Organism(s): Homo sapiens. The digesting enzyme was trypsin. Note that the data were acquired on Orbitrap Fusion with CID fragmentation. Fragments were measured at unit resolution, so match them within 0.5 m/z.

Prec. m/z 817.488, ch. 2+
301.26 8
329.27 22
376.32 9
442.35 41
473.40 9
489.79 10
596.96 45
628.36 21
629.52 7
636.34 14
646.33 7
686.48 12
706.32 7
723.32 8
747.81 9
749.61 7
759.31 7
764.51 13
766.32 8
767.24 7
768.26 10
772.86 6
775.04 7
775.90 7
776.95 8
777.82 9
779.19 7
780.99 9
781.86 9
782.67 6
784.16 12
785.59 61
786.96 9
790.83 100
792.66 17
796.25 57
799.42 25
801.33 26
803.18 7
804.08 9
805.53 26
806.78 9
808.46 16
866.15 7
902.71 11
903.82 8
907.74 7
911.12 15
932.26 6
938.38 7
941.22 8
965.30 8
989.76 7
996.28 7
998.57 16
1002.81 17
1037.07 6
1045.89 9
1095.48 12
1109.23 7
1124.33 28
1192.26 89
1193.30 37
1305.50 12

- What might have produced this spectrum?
  - [TMT6plex]-VIPPGAFSPYK[TMT6plex], 99%

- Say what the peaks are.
  * 1192.26 = y9
* 596.96 = y9 2+
* 442.35 = b2
* 1193.30 = y9 isotope
* 329.27 = b1
* 808.46 = prec-H2O 2+
* 998.57 = y7 or b8
* 636.34 = y3 or b4
* 764.51 = b6
* 1095.48 = y8 or b9
* 1305.50 = y10
* 376.32 = y1
* 301.26 = a1
* 723.32 = y4
* 706.32 = y4-NH3

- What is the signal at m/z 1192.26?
  m/z 1192.26 is due to y9, that is, the last 9 residues (PPGAFSPYK), charge 1+.